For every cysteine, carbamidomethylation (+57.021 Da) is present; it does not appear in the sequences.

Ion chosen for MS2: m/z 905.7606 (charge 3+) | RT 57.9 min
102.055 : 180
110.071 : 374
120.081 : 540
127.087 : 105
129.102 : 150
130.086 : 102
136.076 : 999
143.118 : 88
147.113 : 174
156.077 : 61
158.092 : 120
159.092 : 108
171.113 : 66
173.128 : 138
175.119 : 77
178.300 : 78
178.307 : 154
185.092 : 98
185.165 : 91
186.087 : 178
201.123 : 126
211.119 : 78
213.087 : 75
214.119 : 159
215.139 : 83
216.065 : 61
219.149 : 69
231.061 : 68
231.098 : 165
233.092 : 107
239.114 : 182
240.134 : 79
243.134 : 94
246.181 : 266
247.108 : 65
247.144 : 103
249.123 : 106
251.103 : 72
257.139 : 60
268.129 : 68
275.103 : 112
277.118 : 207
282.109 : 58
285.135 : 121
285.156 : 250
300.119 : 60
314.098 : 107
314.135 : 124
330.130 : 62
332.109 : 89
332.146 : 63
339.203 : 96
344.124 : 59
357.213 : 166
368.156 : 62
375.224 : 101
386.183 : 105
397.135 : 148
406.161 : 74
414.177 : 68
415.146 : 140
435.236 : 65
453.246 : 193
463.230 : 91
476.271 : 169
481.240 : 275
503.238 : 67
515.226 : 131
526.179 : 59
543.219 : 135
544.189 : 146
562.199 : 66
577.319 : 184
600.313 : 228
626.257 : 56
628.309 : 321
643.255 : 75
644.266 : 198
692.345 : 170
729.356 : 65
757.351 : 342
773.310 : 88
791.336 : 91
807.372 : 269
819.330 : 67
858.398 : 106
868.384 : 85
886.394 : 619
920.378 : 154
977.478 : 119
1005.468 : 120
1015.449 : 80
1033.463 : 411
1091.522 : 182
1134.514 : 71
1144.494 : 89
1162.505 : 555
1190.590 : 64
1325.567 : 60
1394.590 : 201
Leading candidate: LETHFEEFEYSLVNAVDDTTEVK
Certainty: 99%
Runners-up: none
Modified residues: none
Molecular formula: C121H179N27O44
Explained intensity: 79%
Bond coverage: 18 of 22
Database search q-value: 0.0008
Source protein: Hemocyanin subunit 2 (A0A0U1ZZD3)
Position in protein: 339-361
Taxon: Scylla paramamosain
Order taken from the database: L1-E2, T3-H4, S11-L12, A15-V16
Ion assignments: 147.113 [y1], 246.181 [y2], 375.224 [y3], 476.271 [y4], 577.319 [y5], 692.345 [y6], 807.372 [y7], 977.478 [y9], 1091.522 [y10], 1190.590 [y11], 243.134 [b2], 481.240 [b4], 628.309 [b5], 757.351 [b6], 886.394 [b7], 1033.463 [b8], 1162.505 [b9], 1325.567 [b10], 129.102 [y1-H2O], 130.086 [y1-NH3], 357.213 [y3-H2O], 463.230 [b4-H2O], 868.384 [b7-H2O], 1015.449 [b8-H2O], 1144.494 [b9-H2O], 1394.590 [b11-H2O], 215.139 [a2], 453.246 [a4], 600.313 [a5], 729.356 [a6], 858.398 [a7], 1005.468 [a8], 1134.514 [a9], 143.118 [internal-AV-CO], 158.092 [internal-NA-CO], 171.113 [internal-AV], 173.128 [internal-SL-CO], 186.087 [internal-NA], 201.123 [internal-SL], 211.119 [internal-TH-CO], 213.087 [internal-ET-H2O], 214.119 [internal-VN], 231.061 [internal-DD], 231.098 [internal-ET], 233.092 [internal-YS-H2O], 239.114 [internal-TH], 249.123 [internal-FE-CO], 251.103 [internal-YS], 257.139 [internal-HF-CO], 277.118 [internal-FE], 285.135 [internal-HF], 285.156 [internal-VNA], 314.098 [internal-DDT-H2O], 314.135 [internal-TTE-H2O], 330.130 [internal-VDD], 332.109 [internal-DDT], 332.146 [internal-TTE], 368.156 [internal-ETH], 386.183 [internal-THF], 406.161 [internal-FEE], 414.177 [internal-HFE], 515.226 [internal-ETHF], 543.219 [internal-HFEE], 102.055 [immonium E], 110.071 [immonium H], 120.081 [immonium F], 136.076 [immonium Y]

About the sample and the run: The sample analysed here came from Scylla paramamosain. Protein digestion was performed with trypsin. How were the spectra acquired? On Orbitrap Fusion Lumos, using HCD.